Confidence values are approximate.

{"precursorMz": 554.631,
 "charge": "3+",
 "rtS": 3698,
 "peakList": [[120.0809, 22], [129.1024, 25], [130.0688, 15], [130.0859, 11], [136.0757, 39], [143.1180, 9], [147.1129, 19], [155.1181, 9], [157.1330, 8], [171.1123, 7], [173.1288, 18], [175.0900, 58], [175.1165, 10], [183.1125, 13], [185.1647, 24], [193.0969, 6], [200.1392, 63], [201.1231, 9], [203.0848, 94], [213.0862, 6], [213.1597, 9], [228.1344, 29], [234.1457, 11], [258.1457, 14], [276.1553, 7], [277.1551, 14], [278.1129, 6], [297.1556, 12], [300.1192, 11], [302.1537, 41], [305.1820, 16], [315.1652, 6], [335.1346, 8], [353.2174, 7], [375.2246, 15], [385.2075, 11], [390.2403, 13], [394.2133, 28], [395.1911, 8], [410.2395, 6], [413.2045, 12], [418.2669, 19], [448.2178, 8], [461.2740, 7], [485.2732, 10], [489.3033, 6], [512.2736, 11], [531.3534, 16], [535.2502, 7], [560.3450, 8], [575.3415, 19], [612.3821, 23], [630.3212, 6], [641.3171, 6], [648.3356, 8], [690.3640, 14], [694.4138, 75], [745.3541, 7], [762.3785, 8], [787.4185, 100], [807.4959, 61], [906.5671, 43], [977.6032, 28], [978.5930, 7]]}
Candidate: NISLGYNLPDSIVEK (firm, 99%)
Mods: none
Chemical formula: C74H120N18O25
Calculated mass: 1660.8672 Da
Explained intensity: 42%
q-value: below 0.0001
Neutral mass: 1660.871 Da
Ion assignments:
m/z 147.1129: y1
m/z 276.1553: y2
m/z 375.2246: y3
m/z 575.3415: y5
m/z 690.3640: y6
m/z 787.4185: y7
m/z 394.2133: y7^2
m/z 228.1344: b2
m/z 315.1652: b3
m/z 485.2732: b5
m/z 648.3356: b6
m/z 762.3785: b7
m/z 129.1024: y1-H2O
m/z 130.0859: y1-NH3
m/z 258.1457: y2-H2O
m/z 130.0688: y2-NH3^2
m/z 385.2075: y7-H2O^2
m/z 297.1556: b3-H2O
m/z 410.2395: b4-H2O
m/z 630.3212: b6-H2O
m/z 745.3541: b7-NH3
m/z 200.1392: a2
m/z 300.1192: internal PDS
m/z 335.1346: internal GYN
m/z 413.2045: internal LPDS
m/z 448.2178: internal LGYN
m/z 512.2736: internal PDSIV
m/z 641.3171: internal PDSIVE
m/z 136.0757: imm. Y
Likely interfering peptide: MAVIYLLASK [z=2] - b2 203.0848, y2 234.1457, b3 302.1537, y3 305.1820, y4 418.2669, y5 531.3534, y6 694.4138, y7 807.4959, y8 906.5671, y9 977.6032

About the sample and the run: Sampled organism(s): Maribacter sp. MAR_2009_72. Recorded for this sample: strain: MAR_2009_72 (DSM 29384); material: cells; medium: HaHa_100V with 0.3 g/L casamino acids; treatment: galactose; dose: 2 g/L; time: harvest at OD600 0.25. The peptides result from digestion with trypsin. Run on Q Exactive HF, fragmented with HCD.